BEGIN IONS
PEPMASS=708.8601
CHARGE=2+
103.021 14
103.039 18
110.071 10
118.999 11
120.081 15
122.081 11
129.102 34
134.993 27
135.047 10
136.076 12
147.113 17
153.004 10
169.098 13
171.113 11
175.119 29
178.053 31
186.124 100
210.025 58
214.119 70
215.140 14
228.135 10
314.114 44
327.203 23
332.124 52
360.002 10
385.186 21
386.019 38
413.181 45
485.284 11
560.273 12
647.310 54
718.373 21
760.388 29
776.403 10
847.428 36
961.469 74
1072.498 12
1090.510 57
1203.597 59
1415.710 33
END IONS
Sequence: NVLENSLSEANAR [high, 99%]
PTMs: none
Calculated mass: 1415.7005 Da
Mass error: +3.7 ppm
Share of listed intensity explained: 48%
Cleavages seen: 8 of 12
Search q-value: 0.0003
Species: Saccharomyces cerevisiae
Neutral mass: 1415.706 Da
Annotation:
186.12 → a2+
961.47 → y9+
214.12 → b2+
1203.60 → y11+
1090.51 → y10+
647.31 → y6+
847.43 → y8+
760.39 → y7+
175.12 → y1+
327.20 → b3+
560.27 → y5+
1072.50 → y10-H2O+

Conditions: The study's record names Chlamydomonas reinhardtii and Saccharomyces cerevisiae. The study asks how the ER membrane protein Ema19 affects the fate of mitochondrial precursor proteins that fail to be imported in yeast. Sample details: material: cell lysate; medium: full medium with 2% glucose; extract: GFP-Trap co-immunoprecipitation, on-bead tryptic digest. For digestion, trypsin was used. Instrument used: Q Exactive HF. Fragment m/z values are singly charged equivalents where a charge could be assigned, and as recorded otherwise.